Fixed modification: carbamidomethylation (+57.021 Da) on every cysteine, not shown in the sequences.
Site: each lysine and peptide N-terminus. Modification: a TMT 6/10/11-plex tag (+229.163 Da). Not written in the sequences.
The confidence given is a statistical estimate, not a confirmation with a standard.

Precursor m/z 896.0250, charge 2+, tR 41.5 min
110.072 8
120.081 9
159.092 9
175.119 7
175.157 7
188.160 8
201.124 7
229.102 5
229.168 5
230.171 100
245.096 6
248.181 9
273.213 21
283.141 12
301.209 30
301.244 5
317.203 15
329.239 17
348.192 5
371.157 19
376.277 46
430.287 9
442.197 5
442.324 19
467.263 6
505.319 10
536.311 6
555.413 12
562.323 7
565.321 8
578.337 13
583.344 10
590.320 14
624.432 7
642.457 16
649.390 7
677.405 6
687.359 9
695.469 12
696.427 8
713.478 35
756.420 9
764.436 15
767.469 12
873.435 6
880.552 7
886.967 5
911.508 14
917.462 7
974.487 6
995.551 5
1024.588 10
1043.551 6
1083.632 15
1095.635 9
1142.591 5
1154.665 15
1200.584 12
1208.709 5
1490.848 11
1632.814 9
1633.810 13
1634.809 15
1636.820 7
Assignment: APGQLALFSVSDK, probability 99%
Precursor mass error: +0.6 ppm; Intensity explained: 44%; Bond coverage: 9 of 12; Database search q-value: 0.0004; Protein: Bifunctional purine biosynthesis protein ATIC (ATIC, P31939); Protein positions: 2-14; Organism: Homo sapiens; Observed mass: 1790.035 Da; Order taken from the database: P2-Q4, S11-D12
Fragment ions: y1 376.277; y3 578.337; y4 677.405; y5 764.436; y6 911.508; y7 1024.588; y8 1095.635; y9 1208.709; y12 1490.848; b1 301.209; b4 583.344; b5 696.427; b6 767.469; b7 880.552; a1 273.213; PGQ internal 283.141; LFS internal 348.192; PGQLA internal 467.263; imm F 120.081; tag ion 230.171

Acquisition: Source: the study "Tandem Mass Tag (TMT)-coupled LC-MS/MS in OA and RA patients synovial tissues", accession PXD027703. Biological source: Homo sapiens. Conditions of this sample: run type: fraction series; material: synovial tissue; mixed groups: rheumatoid arthritis pools and osteoarthritis pools; extract: high pH reversed-phase peptide fraction. The proteins were cleaved with trypsin. These are HCD spectra acquired on Q Exactive.